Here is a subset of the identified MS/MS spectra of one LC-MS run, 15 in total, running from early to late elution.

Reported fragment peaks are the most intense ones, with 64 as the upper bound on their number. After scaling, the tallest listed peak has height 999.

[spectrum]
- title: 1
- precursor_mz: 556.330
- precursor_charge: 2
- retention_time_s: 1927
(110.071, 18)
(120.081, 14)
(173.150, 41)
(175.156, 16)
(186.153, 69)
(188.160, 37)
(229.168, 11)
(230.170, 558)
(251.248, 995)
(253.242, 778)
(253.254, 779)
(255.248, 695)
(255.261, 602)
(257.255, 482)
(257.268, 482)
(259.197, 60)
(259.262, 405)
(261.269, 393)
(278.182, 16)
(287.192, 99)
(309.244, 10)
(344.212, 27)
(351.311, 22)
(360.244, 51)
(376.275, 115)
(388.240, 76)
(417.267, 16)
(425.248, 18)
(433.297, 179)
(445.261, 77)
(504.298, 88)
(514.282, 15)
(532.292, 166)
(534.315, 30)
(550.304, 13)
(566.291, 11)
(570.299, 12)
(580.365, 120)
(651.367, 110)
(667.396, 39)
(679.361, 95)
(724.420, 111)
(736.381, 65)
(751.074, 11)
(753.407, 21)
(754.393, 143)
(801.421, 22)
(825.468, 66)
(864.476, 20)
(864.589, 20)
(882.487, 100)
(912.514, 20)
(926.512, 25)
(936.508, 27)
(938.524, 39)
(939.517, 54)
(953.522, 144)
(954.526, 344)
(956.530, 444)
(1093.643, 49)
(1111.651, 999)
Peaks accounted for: {"Imm-F": 120.081, "cleaved tag": 230.170, "a1": 259.197, "b1": 287.192, "a2": 360.244, "y1": 376.275, "b2": 388.240, "a3": 417.267, "y2": 433.297, "b3": 445.261, "a4": 504.298, "b4-H2O": 514.282, "b4": 532.292, "y3": 580.365, "a5": 651.367, "y4": 667.396, "b5": 679.361, "y5": 724.420, "b6": 736.381, "y6": 825.468, "prec": 1111.651}
Sequence: [TMT6plex]-GTGSFGK[TMT6plex] [good]

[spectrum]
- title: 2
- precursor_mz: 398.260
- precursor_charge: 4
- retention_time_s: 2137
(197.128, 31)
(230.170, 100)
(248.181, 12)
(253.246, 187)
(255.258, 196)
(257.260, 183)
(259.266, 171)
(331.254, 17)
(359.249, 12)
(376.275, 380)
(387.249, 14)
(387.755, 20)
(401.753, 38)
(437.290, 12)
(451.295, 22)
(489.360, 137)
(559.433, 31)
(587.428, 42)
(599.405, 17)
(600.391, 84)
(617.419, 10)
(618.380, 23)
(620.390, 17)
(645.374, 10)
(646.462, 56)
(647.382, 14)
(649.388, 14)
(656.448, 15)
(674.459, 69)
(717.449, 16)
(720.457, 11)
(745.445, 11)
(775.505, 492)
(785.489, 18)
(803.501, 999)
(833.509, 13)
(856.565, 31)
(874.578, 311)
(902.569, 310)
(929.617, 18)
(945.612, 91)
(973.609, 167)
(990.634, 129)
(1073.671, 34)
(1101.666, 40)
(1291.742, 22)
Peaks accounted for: {"cleaved tag": 230.170, "y1-NH3": 359.249, "y1": 376.275, "y2": 489.360, "a1": 559.433, "b1": 587.428, "y3-H2O": 599.405, "y3-NH3": 600.391, "y3": 617.419, "a2": 646.462, "b2-H2O": 656.448, "b2": 674.459, "a3": 775.505, "b3-H2O": 785.489, "b3": 803.501, "a4": 874.578, "b4": 902.569, "a5": 945.612, "b5": 973.609, "a6": 1073.671, "b6": 1101.666}
Sequence: [TMT6plex]-K[TMT6plex]SEVAQIK[TMT6plex] [firm]

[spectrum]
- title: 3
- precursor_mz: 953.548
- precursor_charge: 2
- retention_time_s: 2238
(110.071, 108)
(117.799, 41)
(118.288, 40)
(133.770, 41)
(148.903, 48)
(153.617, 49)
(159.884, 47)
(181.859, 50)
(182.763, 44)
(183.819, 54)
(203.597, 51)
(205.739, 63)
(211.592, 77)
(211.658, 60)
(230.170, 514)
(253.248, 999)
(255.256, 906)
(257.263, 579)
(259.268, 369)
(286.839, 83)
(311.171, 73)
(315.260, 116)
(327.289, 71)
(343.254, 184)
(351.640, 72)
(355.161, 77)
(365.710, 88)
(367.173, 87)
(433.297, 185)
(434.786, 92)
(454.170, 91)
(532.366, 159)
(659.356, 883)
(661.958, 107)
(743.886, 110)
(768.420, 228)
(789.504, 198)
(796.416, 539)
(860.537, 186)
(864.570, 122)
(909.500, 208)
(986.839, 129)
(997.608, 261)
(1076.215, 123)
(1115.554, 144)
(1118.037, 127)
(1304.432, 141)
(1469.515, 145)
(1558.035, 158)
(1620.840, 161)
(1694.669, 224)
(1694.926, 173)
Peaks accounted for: {"Imm-H": 110.071, "cleaved tag": 230.170, "a1": 315.260, "b1": 343.254, "int. HAGT": 367.173, "y2": 433.297, "y3": 532.366, "b5": 659.356, "a6": 768.420, "y6": 789.504, "b6": 796.416, "y7": 860.537, "b7": 909.500, "y8": 997.608}
Sequence: [TMT6plex]-LSGGDHIHAGTVVGK[TMT6plex] [firm]

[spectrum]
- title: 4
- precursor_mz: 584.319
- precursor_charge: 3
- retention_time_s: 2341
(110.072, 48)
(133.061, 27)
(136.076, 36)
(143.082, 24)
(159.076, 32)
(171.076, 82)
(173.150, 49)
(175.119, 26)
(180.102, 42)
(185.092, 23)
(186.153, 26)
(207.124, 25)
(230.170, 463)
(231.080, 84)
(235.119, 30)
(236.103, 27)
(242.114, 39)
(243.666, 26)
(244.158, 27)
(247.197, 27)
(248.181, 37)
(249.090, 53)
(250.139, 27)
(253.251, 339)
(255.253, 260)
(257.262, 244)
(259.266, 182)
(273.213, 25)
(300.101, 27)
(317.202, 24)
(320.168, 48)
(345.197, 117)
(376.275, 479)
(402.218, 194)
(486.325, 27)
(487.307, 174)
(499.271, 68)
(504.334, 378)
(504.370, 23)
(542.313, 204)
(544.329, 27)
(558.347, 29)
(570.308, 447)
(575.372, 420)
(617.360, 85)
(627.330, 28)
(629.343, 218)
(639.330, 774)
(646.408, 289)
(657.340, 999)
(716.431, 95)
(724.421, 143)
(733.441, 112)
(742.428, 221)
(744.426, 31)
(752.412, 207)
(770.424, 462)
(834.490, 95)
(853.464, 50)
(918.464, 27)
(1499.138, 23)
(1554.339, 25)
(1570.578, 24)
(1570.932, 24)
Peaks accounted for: {"int. AA": 143.082, "int. AS": 159.076, "cleaved tag": 230.170, "int. M[Oxidation]T-H2O": 231.080, "y2-NH3²⁺": 244.158, "int. M[Oxidation]T": 249.090, "a1": 317.202, "b1": 345.197, "y1": 376.275, "b2": 402.218, "y2-H2O": 486.325, "y2-NH3": 487.307, "b3": 499.271, "y2": 504.334, "a4": 542.313, "y3-NH3": 558.347, "b4": 570.308, "y3": 575.372, "a5": 629.343, "b5-H2O": 639.330, "y4": 646.408, "b5": 657.340, "y5": 733.441, "a6": 742.428, "b6-H2O": 752.412, "b6": 770.424, "y6": 834.490, "b7-CH4SO": 853.464}
Sequence: [TMT6plex]-DGPASLM[Oxidation]TSAAQK[TMT6plex] [firm]

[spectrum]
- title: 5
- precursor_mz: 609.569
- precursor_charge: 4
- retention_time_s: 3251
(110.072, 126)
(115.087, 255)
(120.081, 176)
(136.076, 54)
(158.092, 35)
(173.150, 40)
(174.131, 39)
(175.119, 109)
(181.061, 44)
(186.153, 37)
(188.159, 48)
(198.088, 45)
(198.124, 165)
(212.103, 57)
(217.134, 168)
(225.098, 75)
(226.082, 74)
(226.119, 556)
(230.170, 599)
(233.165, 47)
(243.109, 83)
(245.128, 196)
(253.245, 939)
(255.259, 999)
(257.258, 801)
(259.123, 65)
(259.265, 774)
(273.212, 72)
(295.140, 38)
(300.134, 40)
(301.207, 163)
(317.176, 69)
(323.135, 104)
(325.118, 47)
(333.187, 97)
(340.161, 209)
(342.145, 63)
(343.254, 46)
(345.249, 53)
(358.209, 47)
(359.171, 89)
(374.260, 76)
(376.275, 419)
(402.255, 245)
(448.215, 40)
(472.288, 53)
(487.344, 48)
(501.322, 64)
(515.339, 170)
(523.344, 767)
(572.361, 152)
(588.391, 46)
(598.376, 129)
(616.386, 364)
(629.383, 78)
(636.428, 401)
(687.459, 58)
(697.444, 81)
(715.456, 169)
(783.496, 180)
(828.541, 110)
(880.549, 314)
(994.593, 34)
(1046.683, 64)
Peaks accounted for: {"Imm-H": 110.072, "Imm-Y": 136.076, "y1-NH3": 158.092, "y1": 175.119, "cleaved tag": 230.170, "a1": 273.212, "b1": 301.207, "y3": 333.187, "a2": 374.260, "b2": 402.255, "y4": 448.215, "b3": 501.322, "b4": 572.361, "b5": 629.383}
Sequence: [TMT6plex]-ATVAGWTASHYATQLTVDGTR [good]

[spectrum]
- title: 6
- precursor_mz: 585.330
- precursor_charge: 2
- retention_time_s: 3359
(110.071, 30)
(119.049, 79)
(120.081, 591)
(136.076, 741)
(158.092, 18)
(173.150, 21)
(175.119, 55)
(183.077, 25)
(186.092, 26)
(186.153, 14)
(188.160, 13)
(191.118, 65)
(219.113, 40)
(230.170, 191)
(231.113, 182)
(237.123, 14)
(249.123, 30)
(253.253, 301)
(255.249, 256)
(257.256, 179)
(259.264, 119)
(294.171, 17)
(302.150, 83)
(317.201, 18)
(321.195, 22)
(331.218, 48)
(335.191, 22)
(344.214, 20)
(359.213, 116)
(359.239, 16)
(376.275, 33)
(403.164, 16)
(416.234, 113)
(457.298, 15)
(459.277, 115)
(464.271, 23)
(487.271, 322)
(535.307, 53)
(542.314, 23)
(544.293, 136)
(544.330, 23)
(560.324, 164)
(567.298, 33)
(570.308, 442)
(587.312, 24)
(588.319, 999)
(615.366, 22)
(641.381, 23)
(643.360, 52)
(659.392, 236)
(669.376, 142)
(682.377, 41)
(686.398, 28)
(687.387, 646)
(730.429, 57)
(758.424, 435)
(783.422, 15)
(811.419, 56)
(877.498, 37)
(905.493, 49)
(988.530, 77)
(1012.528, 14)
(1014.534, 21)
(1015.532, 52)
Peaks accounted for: {"Imm-F": 120.081, "y1-NH3": 158.092, "y1": 175.119, "cleaved tag": 230.170, "b1": 317.201, "y3": 359.239, "b2": 464.271, "b3": 535.307, "b4": 682.377, "a5": 783.422, "b5": 811.419}
Sequence: [TMT6plex]-SFAFELAR [good]

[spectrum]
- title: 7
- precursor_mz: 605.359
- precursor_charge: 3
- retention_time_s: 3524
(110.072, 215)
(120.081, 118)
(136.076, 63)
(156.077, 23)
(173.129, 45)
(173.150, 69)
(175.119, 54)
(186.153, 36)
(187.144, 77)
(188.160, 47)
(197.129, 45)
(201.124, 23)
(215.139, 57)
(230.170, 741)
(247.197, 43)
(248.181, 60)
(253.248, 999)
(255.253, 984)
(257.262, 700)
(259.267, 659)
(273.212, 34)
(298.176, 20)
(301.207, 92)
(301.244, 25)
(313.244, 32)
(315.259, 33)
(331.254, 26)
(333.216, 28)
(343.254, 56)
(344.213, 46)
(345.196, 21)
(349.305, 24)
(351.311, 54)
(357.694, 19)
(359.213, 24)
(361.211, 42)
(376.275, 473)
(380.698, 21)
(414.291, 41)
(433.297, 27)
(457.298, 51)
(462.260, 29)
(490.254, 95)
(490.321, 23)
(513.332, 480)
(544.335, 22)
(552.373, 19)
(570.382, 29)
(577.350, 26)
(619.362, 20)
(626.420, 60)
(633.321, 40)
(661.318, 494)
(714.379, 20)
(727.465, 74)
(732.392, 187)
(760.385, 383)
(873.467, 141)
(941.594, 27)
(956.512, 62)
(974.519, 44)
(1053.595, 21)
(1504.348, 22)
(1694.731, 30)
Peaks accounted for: {"Imm-H": 110.072, "cleaved tag": 230.170, "a1": 333.216, "b1": 361.211, "y1": 376.275, "a2": 462.260, "b2": 490.254, "y2": 513.332, "y3": 626.420, "a4": 633.321, "b4": 661.318, "y4": 727.465, "a5": 732.392, "b5": 760.385, "b6": 873.467, "y6": 941.594, "b7-H2O": 956.512, "b7": 974.519}
Sequence: [TMT6plex]-MENGVLTLTLHK[TMT6plex] [firm]

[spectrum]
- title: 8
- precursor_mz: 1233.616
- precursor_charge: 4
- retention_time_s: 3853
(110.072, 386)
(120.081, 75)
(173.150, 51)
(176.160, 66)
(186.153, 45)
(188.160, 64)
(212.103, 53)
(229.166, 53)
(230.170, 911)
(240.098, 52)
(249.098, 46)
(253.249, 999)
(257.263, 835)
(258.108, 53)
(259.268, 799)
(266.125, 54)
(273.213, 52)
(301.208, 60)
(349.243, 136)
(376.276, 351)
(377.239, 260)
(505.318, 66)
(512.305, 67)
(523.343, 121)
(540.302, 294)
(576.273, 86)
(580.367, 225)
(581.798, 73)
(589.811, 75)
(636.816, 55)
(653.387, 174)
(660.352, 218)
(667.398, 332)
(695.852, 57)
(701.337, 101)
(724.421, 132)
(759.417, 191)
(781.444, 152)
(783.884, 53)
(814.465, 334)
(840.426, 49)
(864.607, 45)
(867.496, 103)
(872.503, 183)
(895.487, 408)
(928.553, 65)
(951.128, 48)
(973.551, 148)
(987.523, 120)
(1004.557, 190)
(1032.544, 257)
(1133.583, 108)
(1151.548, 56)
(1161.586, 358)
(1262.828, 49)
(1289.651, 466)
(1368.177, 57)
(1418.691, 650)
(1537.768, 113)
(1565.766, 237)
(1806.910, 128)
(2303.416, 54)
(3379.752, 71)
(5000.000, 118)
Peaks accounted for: {"Imm-H": 110.072, "Imm-F": 120.081, "cleaved tag": 230.170, "int. EQ-H2O": 240.098, "int. EQ": 258.108, "int. QH": 266.125, "a1": 349.243, "y1": 376.276, "b1": 377.239, "a2": 512.305, "y2": 523.343, "b2": 540.302, "y3": 580.367, "b9-NH3²⁺": 636.816, "b3": 653.387, "y4": 667.398, "b10-NH3²⁺": 701.337, "b4": 724.421, "b5": 781.444, "y12-H2O²⁺": 783.884, "y5": 814.465, "a6": 867.496, "b6": 895.487, "a7": 1004.557, "b7": 1032.544, "b8": 1161.586, "b9": 1289.651, "b10": 1418.691, "a11": 1537.768, "b11": 1565.766, "b13": 1806.910}
Sequence: [TMT6plex]-FYLAGNHEQEFLQYQHQQGGK[TMT6plex]QEQENEGNNIFSGFK[TMT6plex] [good]

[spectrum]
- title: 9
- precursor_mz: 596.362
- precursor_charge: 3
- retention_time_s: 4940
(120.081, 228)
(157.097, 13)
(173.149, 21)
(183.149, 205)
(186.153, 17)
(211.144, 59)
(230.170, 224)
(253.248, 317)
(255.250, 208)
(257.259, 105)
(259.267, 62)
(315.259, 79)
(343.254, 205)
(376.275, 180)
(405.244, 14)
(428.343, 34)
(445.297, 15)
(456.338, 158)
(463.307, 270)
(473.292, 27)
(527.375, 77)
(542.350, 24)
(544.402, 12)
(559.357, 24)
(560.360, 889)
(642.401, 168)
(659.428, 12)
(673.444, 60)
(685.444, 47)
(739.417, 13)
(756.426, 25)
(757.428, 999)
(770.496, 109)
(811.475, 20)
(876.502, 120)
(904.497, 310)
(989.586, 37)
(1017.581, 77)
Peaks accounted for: {"Imm-F": 120.081, "int. LP-CO": 183.149, "int. LP": 211.144, "cleaved tag": 230.170, "a1": 315.259, "b1": 343.254, "y1": 376.275, "a2": 428.343, "y2-H2O": 445.297, "b2": 456.338, "y2": 463.307, "b3": 527.375, "y3-H2O": 542.350, "y3": 560.360, "b4": 642.401, "y4": 673.444, "b5-H2O": 739.417, "b5": 757.428, "y5": 770.496, "a6": 876.502, "b6": 904.497, "a7": 989.586, "b7": 1017.581}
Sequence: [TMT6plex]-LIADDFLPLPSK[TMT6plex] [firm]

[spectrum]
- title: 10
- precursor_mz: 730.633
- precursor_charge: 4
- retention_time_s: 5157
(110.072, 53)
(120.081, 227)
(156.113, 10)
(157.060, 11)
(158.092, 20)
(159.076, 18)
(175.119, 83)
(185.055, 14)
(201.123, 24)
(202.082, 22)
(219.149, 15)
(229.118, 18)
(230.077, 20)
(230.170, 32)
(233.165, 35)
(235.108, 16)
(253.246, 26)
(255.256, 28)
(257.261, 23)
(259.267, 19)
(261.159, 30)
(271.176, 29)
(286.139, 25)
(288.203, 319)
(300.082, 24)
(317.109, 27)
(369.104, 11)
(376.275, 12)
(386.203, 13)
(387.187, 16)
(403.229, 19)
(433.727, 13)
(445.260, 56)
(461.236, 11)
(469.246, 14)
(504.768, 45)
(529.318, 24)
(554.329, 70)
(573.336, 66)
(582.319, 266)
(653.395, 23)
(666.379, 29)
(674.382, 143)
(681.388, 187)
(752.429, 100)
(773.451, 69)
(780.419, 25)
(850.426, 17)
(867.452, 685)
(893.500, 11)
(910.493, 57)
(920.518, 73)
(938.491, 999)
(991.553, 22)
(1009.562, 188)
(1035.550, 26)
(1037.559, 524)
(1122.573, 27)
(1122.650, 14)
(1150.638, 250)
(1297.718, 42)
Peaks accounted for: {"Imm-H": 110.072, "Imm-F": 120.081, "y1-NH3": 158.092, "int. AS": 159.076, "y1": 175.119, "int. VT": 201.123, "int. SN": 202.082, "int. LD": 229.118, "int. ND": 230.077, "cleaved tag": 230.170, "int. LF-CO": 233.165, "int. LF": 261.159, "y2-NH3": 271.176, "int. VAD": 286.139, "y2": 288.203, "int. SND": 317.109, "y3-NH3": 386.203, "int. TGLD": 387.187, "y3": 403.229, "b2": 445.260, "b7-NH3²⁺": 461.236, "a3": 554.329, "y5": 573.336, "b3": 582.319, "a4": 653.395, "y6": 674.382, "b4": 681.388, "b5": 752.429, "y7": 773.451, "b6-NH3": 850.426, "b6": 867.452, "a7": 910.493, "y8": 920.518, "b7": 938.491, "a8": 1009.562, "y9": 1035.550, "b8": 1037.559, "y10": 1122.573, "a9": 1122.650, "b9": 1150.638, "b10": 1297.718}
Sequence: [TMT6plex]-TNHVADAVLFLASNDSDFVTGLDLR [firm]

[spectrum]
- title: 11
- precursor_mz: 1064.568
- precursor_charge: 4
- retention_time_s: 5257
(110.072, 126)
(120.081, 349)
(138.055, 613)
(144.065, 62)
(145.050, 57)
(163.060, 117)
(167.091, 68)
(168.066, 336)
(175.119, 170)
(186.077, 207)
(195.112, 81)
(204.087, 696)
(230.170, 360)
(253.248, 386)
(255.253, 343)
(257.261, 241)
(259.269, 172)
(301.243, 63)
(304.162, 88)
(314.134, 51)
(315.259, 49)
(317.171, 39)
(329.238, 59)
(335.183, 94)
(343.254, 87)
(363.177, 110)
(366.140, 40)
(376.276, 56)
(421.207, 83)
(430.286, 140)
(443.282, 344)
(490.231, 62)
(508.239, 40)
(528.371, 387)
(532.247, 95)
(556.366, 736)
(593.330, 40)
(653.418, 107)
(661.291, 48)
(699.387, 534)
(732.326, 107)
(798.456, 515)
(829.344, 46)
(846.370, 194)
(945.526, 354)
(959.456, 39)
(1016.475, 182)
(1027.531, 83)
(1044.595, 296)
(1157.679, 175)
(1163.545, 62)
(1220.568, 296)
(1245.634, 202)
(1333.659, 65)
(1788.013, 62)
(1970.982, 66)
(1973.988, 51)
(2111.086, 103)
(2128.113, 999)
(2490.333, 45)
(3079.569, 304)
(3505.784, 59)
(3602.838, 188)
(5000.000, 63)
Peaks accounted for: {"Imm-F": 120.081, "y1": 175.119, "cleaved tag": 230.170, "a1": 301.243, "y2": 304.162, "int. PES": 314.134, "b1": 329.238, "int. PPPE": 421.207, "b3": 443.282, "int. PPPES": 508.239, "a4": 528.371, "b4": 556.366, "b5": 653.418, "y7": 1245.634, "prec²⁺": 2128.113, "y16": 2490.333, "y21": 3079.569, "y25": 3505.784, "y26": 3602.838}
Sequence: [TMT6plex]-VGGIPPPESLPSFEEIK[TMT6plex]EIVGFNDYYK[TMT6plex]EEER [good]

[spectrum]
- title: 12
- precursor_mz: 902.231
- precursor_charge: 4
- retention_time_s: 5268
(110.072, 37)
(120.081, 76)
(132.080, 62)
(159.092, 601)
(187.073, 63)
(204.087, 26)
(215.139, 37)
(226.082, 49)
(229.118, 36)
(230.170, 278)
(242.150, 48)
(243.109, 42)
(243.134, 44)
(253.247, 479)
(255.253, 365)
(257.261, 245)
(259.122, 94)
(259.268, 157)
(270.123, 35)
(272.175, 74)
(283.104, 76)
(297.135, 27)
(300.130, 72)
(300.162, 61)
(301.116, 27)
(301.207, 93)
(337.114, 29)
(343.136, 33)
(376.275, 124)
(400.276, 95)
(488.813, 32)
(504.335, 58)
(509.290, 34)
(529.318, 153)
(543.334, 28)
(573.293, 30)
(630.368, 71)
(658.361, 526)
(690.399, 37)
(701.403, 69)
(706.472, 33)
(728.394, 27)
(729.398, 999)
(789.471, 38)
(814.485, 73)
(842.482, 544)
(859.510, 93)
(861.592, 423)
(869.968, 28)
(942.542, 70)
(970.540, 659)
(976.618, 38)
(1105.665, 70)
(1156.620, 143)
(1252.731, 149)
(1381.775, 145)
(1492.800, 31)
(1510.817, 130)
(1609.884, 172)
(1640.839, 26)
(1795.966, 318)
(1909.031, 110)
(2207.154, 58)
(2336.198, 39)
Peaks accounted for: {"Imm-F": 120.081, "Imm-W": 159.092, "int. EG": 187.073, "int. LE-CO": 215.139, "int. VE": 229.118, "cleaved tag": 230.170, "int. IQ": 242.150, "int. NQ": 243.109, "int. LE": 243.134, "int. EGN-H2O": 283.104, "int. GNQ": 300.130, "int. EGN": 301.116, "b1": 301.207, "y1": 376.275, "b2": 400.276, "y4²⁺": 488.813, "y2": 504.335, "b3": 529.318, "a4": 630.368, "b4": 658.361, "a5": 701.403, "b5": 729.398, "a6": 814.485, "b6": 842.482, "y3": 861.592, "y10²⁺": 869.968, "a7": 942.542, "b7": 970.540, "y4": 976.618, "y5": 1105.665, "b8": 1156.620, "y6": 1252.731, "y7": 1381.775, "y8-H2O": 1492.800, "y8": 1510.817, "y9": 1609.884, "y12": 1909.031}
Sequence: [TMT6plex]-AVEEAIQWLEGNQLGEVEEFEDK[TMT6plex]QK[TMT6plex] [firm]

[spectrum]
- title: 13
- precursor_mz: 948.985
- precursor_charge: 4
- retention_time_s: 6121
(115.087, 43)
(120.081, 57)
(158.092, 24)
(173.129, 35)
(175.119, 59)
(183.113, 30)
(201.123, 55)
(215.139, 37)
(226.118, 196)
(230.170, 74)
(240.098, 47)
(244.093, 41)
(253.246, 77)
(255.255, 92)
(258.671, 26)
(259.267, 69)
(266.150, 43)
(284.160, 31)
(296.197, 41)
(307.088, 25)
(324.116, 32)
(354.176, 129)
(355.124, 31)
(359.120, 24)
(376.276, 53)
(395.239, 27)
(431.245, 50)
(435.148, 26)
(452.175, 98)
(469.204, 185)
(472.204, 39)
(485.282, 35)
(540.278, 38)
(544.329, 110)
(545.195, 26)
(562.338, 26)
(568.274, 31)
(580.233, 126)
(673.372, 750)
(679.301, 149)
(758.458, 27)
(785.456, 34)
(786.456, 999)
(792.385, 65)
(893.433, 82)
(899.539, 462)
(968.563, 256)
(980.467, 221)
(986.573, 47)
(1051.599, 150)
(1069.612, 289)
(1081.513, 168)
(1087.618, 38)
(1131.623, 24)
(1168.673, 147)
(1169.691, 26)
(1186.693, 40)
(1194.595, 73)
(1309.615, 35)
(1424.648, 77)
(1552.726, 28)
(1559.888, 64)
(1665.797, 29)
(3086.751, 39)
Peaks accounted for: {"y1-NH3": 158.092, "int. SI-CO": 173.129, "y1": 175.119, "int. SI-H2O": 183.113, "int. SI": 201.123, "int. LT": 215.139, "int. PQ": 226.118, "cleaved tag": 230.170, "int. QD": 244.093, "y2-NH3": 307.088, "y2": 324.116, "int. PQQ": 354.176, "int. QDD": 359.120, "b2": 431.245, "y3-NH3": 435.148, "y3": 452.175, "int. PQQD": 469.204, "int. LQDD": 472.204, "b3": 544.329, "int. PQQDV": 568.274, "y4": 580.233, "b4": 673.372, "y5": 679.301, "a5": 758.458, "b5": 786.456, "y6": 792.385, "y7": 893.433, "b6": 899.539, "b7-H2O": 968.563, "y8": 980.467, "b7": 986.573, "b8-H2O": 1069.612, "y9": 1081.513, "b8": 1087.618, "b9-H2O": 1168.673, "b9": 1186.693, "y10": 1194.595, "y11": 1309.615, "y12": 1424.648, "y14": 1665.797}
Sequence: [+229.1629]-NSIELLSTVLSSSPQQDVLQDDLTSTLVQQC[+45.9877]R [good]

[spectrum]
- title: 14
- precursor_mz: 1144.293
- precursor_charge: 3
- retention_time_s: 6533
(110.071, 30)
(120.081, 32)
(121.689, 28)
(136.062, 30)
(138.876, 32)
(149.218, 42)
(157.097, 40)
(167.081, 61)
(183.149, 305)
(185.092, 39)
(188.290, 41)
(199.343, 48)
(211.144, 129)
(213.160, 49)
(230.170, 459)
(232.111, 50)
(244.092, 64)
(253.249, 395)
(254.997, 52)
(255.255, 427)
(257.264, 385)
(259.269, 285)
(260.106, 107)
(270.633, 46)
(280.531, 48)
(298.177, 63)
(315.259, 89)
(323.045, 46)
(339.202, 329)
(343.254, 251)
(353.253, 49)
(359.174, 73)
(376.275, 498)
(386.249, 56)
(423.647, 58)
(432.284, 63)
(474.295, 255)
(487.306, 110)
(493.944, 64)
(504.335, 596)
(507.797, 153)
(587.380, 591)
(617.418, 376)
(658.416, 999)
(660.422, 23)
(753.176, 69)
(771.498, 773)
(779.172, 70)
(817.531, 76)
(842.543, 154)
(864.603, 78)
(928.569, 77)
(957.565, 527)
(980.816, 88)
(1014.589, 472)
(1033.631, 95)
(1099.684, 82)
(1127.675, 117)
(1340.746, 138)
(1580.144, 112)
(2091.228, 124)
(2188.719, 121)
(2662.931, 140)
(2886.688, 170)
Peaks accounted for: {"int. SP-CO": 157.097, "int. SP-H2O": 167.081, "int. PI-CO": 183.149, "int. SP": 185.092, "int. PI": 211.144, "int. VL": 213.160, "cleaved tag": 230.170, "int. QM-CO": 232.111, "int. ADG": 244.092, "int. QM": 260.106, "int. SPI": 298.177, "a1": 315.259, "int. PIQ": 339.202, "b1": 343.254, "int. QMV": 359.174, "y1": 376.275, "b2": 474.295, "y2-NH3": 487.306, "y2": 504.335, "b3": 587.380, "y3": 617.418, "b4": 658.416, "b5": 771.498, "y5": 817.531, "b6": 842.543, "y6-NH3": 928.569, "b7": 957.565, "b8": 1014.589, "b9": 1127.675, "b12-H2O": 1340.746}
Sequence: [TMT6plex]-IMLAIADGLGSSPIQMVLEDDSQSLLQK[TMT6plex] [good]

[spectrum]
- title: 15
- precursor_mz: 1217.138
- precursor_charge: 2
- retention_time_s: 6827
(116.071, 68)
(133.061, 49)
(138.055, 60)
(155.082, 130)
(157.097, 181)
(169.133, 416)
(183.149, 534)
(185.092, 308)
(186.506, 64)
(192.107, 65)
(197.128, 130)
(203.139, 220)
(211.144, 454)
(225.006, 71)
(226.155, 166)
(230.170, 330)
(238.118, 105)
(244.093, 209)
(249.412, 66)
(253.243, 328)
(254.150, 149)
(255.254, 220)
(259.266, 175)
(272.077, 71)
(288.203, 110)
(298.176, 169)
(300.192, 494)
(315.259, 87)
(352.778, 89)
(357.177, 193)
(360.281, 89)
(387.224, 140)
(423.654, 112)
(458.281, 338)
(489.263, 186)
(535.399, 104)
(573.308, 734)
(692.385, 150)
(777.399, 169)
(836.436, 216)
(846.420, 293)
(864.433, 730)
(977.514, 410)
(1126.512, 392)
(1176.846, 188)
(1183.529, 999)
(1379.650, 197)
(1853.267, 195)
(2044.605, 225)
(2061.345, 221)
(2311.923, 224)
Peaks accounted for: {"int. GP": 155.082, "int. SP-CO": 157.097, "int. PV-CO": 169.133, "int. PL-CO": 183.149, "int. SP": 185.092, "int. PV": 197.128, "y2": 203.139, "int. PL": 211.144, "cleaved tag": 230.170, "int. DQ": 244.093, "int. GPV": 254.150, "int. SPL": 298.176, "y3": 300.192, "a1": 315.259, "int. LDQ": 357.177, "y4": 387.224, "b2": 458.281, "b3": 573.308, "b5": 777.399, "a6": 836.436, "b6-H2O": 846.420, "b6": 864.433, "b7": 977.514, "b8": 1126.512, "b9": 1183.529, "b11": 1379.650}
Sequence: [+229.1629]-IDDFGSLC[+45.9877]GPVLDQVIVSPLA [good]

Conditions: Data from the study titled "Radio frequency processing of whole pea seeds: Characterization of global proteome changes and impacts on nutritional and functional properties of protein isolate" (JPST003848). Derived from Lathyrus oleraceus subsp. oleraceus. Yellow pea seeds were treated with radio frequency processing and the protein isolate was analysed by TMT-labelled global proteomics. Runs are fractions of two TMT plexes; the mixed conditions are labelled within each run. Sample details: material: seed protein isolate. The protease used was trypsin. The instrument used was Q Exactive.